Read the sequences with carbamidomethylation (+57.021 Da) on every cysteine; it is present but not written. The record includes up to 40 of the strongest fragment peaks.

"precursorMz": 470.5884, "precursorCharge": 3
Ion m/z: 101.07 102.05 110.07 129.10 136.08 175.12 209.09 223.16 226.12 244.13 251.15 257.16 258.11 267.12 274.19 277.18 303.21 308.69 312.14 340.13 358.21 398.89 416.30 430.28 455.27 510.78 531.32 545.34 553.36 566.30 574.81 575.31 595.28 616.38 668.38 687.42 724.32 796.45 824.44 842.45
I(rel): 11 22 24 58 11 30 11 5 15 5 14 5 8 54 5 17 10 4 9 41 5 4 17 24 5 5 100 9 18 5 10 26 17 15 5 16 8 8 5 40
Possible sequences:
1. DKQEIQDHLKR | high, 99%
Modified residues: none
Chemical formula: C59H100N20O20
Explained intensity: 33%
Backbone bonds with an ion: 8 of 10
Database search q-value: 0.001
Protein: tRNA uridine 5-carboxymethylaminomethyl modification enzyme MnmG (mnmG, A0A7K1NYV0)
Location: 466-476
Protein's organism: Helicobacter pylori
Fragment matches: 175.12 [y1 +R] | 303.21 [y2 +K] | 416.30 [y3 +L] | 553.36 [y4 +H] | 277.18 [y4(2+)] | 668.38 [y5 +D] | 796.45 [y6 +Q] | 455.27 [y7(2+) +I] | 244.13 [b2 +DK] | 510.78 [y8-H2O(2+)] | 574.81 [y9-H2O(2+)] | 575.31 [y9-NH3(2+)] | 226.12 [b2-H2O] | 101.07 [immonium Q] | 102.05 [immonium E] | 110.07 [immonium H]

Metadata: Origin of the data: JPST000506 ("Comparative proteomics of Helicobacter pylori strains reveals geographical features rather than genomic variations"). Recorded for this sample: organism: Helicobacter pylori. Peptides were generated by digestion with trypsin.